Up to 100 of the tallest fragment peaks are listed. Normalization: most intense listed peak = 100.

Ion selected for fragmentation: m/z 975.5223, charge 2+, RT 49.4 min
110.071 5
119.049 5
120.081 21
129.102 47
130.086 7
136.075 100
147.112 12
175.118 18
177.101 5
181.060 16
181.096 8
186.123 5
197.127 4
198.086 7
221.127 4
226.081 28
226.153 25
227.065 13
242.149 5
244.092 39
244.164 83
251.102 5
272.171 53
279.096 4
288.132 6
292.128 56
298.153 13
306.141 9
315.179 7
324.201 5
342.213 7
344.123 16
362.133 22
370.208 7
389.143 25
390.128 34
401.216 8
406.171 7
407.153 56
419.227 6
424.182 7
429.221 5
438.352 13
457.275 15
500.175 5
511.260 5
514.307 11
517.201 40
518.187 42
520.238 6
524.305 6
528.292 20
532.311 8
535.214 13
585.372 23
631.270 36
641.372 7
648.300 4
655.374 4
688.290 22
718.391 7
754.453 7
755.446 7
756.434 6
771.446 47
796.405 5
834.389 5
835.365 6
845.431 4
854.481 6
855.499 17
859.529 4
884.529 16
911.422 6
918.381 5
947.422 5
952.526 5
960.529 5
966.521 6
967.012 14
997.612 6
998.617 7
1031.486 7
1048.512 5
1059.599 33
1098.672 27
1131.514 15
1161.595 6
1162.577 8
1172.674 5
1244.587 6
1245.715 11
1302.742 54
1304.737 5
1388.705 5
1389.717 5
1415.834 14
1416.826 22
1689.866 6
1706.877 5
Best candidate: QDYQLGFTLIWKNVPK [99%]
Modified residues: none
Precursor mass error: -5.7 ppm
Intensity explained: 71%
Bond coverage: 13 of 15
Ion assignments: 120.081 immonium F, 129.102 y1-H2O+, 130.086 y1-NH3+, 136.075 immonium Y, 147.112 y1+, 197.127 int. VP, 226.081 b2-H2O+, 226.153 y2-H2O+, 227.065 b2-NH3+, 242.149 int. QL, 244.092 b2+, 244.164 y2+, 251.102 int. DY-CO, 279.096 int. DY, 288.132 int. GFT-H2O, 292.128 int. YQ, 306.141 int. GFT, 315.179 int. WK, 342.213 int. KNV, 389.143 b3-H2O+, 390.128 b3-NH3+, 407.153 b3+, 419.227 int. LGFT, 429.221 int. WKN, 457.275 y4+, 517.201 b4-H2O+, 518.187 b4-NH3+, 520.238 int. DYQL, 528.292 int. WKNV, 535.214 b4+, 585.372 y5+, 631.270 b5-NH3+, 648.300 b5+, 688.290 b6-NH3+, 771.446 y6+, 835.365 b7-NH3+, 845.431 b14-NH3++, 884.529 y7+, 966.521 precursor-H2O++, 967.012 precursor-NH3++, 997.612 y8+, 998.617 y8+ M+1, 1048.512 b9-H2O+, 1098.672 y9+, 1161.595 b10-H2O+, 1162.577 b10-NH3+, 1245.715 y10+, 1302.742 y11+, 1415.834 y12+, 1416.826 y12+ M+1, 1689.866 b14-NH3+, 1706.877 b14+

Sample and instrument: The biological source of the sample is Homo sapiens. Protease used: trypsin. Frag. method: HCD.